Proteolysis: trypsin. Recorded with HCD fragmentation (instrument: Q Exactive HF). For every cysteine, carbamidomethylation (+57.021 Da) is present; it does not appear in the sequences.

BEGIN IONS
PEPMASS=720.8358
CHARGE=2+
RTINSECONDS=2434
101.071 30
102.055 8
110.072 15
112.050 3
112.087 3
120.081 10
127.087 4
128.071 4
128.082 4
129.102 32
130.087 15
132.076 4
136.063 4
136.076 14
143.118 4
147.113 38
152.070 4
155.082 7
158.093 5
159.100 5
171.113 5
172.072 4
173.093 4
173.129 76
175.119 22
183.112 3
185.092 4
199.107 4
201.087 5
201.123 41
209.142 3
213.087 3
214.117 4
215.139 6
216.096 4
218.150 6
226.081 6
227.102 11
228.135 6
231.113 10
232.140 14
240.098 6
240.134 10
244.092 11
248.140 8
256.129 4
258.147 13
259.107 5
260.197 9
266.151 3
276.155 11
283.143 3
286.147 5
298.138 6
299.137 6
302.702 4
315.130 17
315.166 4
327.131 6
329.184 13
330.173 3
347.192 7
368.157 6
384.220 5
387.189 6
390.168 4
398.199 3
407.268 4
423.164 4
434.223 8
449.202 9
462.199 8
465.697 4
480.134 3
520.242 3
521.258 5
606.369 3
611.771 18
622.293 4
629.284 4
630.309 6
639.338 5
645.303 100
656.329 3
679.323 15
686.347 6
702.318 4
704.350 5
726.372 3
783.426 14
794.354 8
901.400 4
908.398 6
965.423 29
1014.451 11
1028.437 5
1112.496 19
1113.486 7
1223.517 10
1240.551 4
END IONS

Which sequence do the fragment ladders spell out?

For the precursor at m/z 720.8358 in charge state 2+, the neutral mass is 1439.657 Da.

From a start of water plus a proton (19.018), the y ions read from the C-terminal end:
y1 147.113: +128.095 = K
y2 276.155: +129.042 = E
y3 347.192: +71.037 = A
y4 434.223: +87.031 = S
y5 521.258: +87.035 = S
y6 622.293: +101.035 = T
y7 679.323: +57.030 = G
y8 794.354: +115.031 = D
y9 908.398: +114.044 = N
y10 965.423: +57.025 = G
y11 1112.496: +147.073 = F
y12 1240.551: +128.055 = Q
From the last y ion to the whole peptide (MH+): 200.11 = a mass that would fit L/I + S, or T + V

The b ladder begins at 1.007 (a proton) and is read from the N-terminus:
b2 201.123: +200.116 = a mass that would fit L/I + S, or T + V
b3 329.184: +128.061 = Q

So far the sequence reads {200.116}QFGNDGTSSAEK, with masses in place of the unread parts.

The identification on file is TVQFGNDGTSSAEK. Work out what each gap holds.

TV weighs 200.116, for the gap of 200.116.
Calculated mass 1439.653 Da; observed 1439.657 Da.

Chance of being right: 0.99
Annotation:
m/z 147.113: y1
m/z 276.155: y2
m/z 347.192: y3
m/z 434.223: y4
m/z 521.258: y5
m/z 622.293: y6
m/z 679.323: y7
m/z 794.354: y8
m/z 908.398: y9
m/z 965.423: y10
m/z 1112.496: y11
m/z 1240.551: y12
m/z 201.123: b2
m/z 329.184: b3
m/z 129.102: y1-H2O
m/z 130.087: y1-NH3
m/z 258.147: y2-H2O
m/z 1223.517: y12-NH3
m/z 611.771: y12-H2O++
m/z 183.112: b2-H2O
m/z 173.129: a2
m/z 101.071: imm(Q)
m/z 102.055: imm(E)
m/z 120.081: imm(F)